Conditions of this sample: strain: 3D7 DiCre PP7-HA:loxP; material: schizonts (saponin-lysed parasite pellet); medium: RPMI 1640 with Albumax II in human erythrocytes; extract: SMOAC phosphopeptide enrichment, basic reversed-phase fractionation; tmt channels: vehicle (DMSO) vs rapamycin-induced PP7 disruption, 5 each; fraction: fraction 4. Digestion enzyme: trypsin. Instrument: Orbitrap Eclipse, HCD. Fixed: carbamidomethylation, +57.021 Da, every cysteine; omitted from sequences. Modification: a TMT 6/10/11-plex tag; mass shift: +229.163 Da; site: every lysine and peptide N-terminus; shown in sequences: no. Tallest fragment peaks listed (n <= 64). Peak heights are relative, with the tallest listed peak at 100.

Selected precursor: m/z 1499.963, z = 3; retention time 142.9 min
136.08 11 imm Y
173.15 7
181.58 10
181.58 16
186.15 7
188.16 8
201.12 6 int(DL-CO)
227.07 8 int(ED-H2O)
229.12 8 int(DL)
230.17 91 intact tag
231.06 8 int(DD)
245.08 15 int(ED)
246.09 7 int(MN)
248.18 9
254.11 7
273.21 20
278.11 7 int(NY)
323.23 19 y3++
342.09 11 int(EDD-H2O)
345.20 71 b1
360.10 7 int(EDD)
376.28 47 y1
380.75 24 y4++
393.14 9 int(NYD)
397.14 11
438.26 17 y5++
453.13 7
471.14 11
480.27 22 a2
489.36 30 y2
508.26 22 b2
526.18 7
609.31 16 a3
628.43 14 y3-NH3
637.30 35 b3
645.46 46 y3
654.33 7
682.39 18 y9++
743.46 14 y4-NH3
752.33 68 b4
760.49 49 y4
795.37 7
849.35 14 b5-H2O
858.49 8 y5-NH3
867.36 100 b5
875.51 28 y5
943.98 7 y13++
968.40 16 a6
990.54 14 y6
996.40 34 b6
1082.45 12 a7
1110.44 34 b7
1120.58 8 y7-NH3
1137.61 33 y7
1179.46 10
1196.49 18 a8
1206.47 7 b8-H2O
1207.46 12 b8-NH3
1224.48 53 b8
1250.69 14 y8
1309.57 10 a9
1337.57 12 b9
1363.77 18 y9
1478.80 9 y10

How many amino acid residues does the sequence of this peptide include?
The peptide has 32 residues.

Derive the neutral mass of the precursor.
4496.867 Da. Working: subtract the proton mass 1.00728 from the m/z, then multiply by 3.

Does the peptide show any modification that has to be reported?
Yes, modified as follows: oxidation on M10 and phosphorylation on S11.

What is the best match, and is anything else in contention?
DYEDDENNIM[Oxidation]S[Phospho]EDEEDDLDMNYDLIFDDDRLK (very likely, 85%); DYEDDENNIMS[Phospho]EDEEDDLDM[Oxidation]NYDLIFDDDRLK (long shot, 10%)
The doubt is over which residue is modified.

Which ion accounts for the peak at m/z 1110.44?
The peak at m/z 1110.44 belongs to b7, i.e. the first 7 residues (DYEDDEN), charge 1+.